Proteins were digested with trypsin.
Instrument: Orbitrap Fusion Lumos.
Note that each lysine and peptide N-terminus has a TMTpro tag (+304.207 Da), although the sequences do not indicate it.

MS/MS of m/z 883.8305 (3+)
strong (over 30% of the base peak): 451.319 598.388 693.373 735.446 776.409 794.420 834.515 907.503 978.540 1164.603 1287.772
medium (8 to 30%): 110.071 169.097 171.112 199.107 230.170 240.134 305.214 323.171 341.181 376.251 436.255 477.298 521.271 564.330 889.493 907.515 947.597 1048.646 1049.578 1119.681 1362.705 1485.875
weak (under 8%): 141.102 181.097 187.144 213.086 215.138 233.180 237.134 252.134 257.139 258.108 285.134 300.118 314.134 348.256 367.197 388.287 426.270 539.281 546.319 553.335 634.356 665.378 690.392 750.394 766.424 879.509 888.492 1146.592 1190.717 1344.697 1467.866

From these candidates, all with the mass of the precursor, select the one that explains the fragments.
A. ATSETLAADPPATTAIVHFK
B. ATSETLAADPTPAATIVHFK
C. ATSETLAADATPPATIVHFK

Which one? B, ATSETLAADPTPAATIVHFK.

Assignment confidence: 0.99
Annotated peaks: {"Imm-H": 110.07, "PA-CO internal": 141.10, "PA internal": 169.10, "PT-CO internal": 171.11, "PT-H2O internal": 181.10, "TL-CO internal": 187.14, "PT internal": 199.11, "DP internal": 213.09, "TL internal": 215.14, "VH internal": 237.13, "PAA internal": 240.13, "HF-CO internal": 257.14, "AAD internal": 258.11, "HF internal": 285.13, "cleaved tag": 305.21, "DPT internal": 314.13, "TPAA internal": 341.18, "a1+": 348.26, "PTPA internal": 367.20, "b1+": 376.25, "y1+": 451.32, "b2+": 477.30, "PTPAAT internal": 539.28, "b3-H2O+": 546.32, "PAATIV internal": 553.34, "b3+": 564.33, "y2+": 598.39, "a4+": 665.38, "b4+": 693.37, "y3+": 735.45, "a5+": 766.42, "b5-H2O+": 776.41, "b5+": 794.42, "y4+": 834.52, "a6+": 879.51, "b6-H2O+": 889.49, "b6+": 907.50, "y5+": 947.60, "b7+": 978.54, "y6+": 1048.65, "b8+": 1049.58, "y7+": 1119.68, "b9-H2O+": 1146.59, "b9+": 1164.60, "y8+": 1190.72, "y9+": 1287.77, "b11-H2O+": 1344.70, "b11+": 1362.71, "y11-H2O+": 1467.87, "y11+": 1485.88}